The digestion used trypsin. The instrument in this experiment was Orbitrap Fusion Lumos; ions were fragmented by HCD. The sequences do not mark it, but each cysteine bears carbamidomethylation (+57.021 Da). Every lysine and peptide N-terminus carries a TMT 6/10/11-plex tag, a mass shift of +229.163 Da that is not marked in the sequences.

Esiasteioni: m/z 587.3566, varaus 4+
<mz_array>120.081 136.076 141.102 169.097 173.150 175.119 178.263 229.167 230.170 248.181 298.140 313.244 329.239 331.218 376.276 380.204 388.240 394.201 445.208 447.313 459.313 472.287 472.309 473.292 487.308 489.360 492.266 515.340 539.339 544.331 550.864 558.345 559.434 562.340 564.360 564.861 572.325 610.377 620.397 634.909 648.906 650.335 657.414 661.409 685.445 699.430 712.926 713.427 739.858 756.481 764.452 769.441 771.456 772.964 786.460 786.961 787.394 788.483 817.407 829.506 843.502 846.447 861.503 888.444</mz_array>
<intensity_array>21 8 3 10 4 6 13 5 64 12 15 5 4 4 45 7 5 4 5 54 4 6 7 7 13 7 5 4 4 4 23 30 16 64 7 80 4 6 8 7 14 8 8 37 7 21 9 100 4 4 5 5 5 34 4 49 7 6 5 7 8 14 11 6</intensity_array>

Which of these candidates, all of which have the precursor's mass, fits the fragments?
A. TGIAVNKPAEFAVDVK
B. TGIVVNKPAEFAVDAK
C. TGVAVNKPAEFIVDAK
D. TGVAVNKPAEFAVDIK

Answer: C
b and y ions matched: 4 for A, 7 for B, 16 for C and 13 for D.

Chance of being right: 99%
Ion assignments: 376.276: y1 | 447.313: y2 | 562.340: y3 | 661.409: y4 | 788.483: y10(2+) | 331.218: b1 | 388.240: b2 | 487.308: b3 | 558.345: b4 | 657.414: b5 | 771.456: b6 | 564.861: b7(2+) | 648.906: b9(2+) | 713.427: b10(2+) | 786.961: b11(2+) | 843.502: b12(2+) | 544.331: y3-H2O | 756.481: y5-H2O | 459.313: a3 | 141.102: internal PA-CO | 169.097: internal PA | 298.140: internal PAE | 445.208: internal PAEF | 472.309: internal NK | 120.081: F immonium | 230.170: intact tag